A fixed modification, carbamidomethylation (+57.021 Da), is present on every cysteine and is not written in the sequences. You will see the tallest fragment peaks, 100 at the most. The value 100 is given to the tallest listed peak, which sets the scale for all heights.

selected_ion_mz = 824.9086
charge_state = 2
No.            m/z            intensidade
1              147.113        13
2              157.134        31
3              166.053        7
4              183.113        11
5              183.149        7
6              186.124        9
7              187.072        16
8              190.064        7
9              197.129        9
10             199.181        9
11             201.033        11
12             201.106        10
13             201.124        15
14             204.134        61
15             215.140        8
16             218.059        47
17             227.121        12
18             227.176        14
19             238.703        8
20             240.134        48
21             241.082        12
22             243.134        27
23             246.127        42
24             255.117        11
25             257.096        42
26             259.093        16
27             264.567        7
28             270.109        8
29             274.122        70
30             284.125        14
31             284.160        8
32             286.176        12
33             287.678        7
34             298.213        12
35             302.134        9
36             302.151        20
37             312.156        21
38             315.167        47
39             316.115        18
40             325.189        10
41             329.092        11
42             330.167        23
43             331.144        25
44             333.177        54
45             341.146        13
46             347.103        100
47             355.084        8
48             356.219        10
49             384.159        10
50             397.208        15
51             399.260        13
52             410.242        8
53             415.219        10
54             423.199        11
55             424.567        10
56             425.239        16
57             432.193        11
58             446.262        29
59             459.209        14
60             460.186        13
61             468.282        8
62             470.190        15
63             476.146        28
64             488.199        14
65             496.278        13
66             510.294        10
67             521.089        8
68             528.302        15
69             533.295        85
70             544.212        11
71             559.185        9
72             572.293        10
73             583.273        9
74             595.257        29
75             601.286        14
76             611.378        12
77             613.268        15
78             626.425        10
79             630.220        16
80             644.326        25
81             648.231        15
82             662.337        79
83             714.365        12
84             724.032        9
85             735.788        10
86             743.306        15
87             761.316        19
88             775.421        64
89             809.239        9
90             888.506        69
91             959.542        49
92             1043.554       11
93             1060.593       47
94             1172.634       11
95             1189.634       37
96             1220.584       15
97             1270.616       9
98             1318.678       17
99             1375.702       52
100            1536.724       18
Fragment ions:
- y1 +K, 147.113
- y2 +G, 204.134
- y3 +E, 333.177
- y4 +L, 446.262
- y5 +S, 533.295
- y6 +E, 662.337
- y7 +I, 775.421
- y8 +L, 888.506
- y9 +A, 959.542
- y10 +T, 1060.593
- y11 +E, 1189.634
- y12 +E, 1318.678
- y13 +G, 1375.702
- b2 +IC, 274.122
- b3 +G, 331.144
- b4 +E, 460.186
- b7 +ETA, 761.316
- y2-H2O, 186.124
- y3-H2O, 315.167
- y6-H2O, 644.326
- b7-H2O, 743.306
- a2, 246.127
- a4, 432.193
- internal SL-H2O, 183.113
- internal GE, 187.072
- internal CG-CO, 190.064
- internal LI-CO, 199.181
- internal SL, 201.124
- internal IE-CO, 215.140
- internal CG, 218.059
- internal LI, 227.176
- internal EE-H2O, 241.082
- internal IE, 243.134
- internal EE, 259.093
- internal ETA-H2O, 284.125
- internal TAL, 286.176
- internal ALI, 298.213
- internal ETA, 302.134
- internal IES-H2O, 312.156
- internal GEE, 316.115
- internal CGE-H2O, 329.092
- internal IES, 330.167
- internal CGE, 347.103
- internal LIE, 356.219
- internal TALI, 399.260
- internal ETAL, 415.219
- internal ESLE, 459.209
- internal CGEE, 476.146
Best candidate: ICGEETALIESLEGK [0.99]
Formula: C69H117N17O27S
Calculated monoisotopic mass: 1647.8026 Da
Precursor error: +0.1 ppm
Bonds covered: 13 of 14
Protein match: NADH dehydrogenase [ubiquinone] flavoprotein 1, mitochondrial (nuo-1, Q17880)
Position in protein: 216-230
Neutral mass: 1647.803 Da
Cleavage: one end was not made by the enzyme

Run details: The sample was prepared from Caenorhabditis elegans. Conditions of this sample: strain: syp-4::ha(ie29); gfp::cosa-1(meIs8); genotype: HA-tagged SYP-4, GFP-tagged COSA-1; material: meiotic nuclei from germline; time: young adult (48 hours after L1); medium: peptone-enriched nematode growth medium with E. coli OP50; treatment: bait: anti-HA antibody (SYP-4::HA); extract: anti-HA immunoprecipitation, in-gel digestion. Cleavage enzyme: chymotrypsin.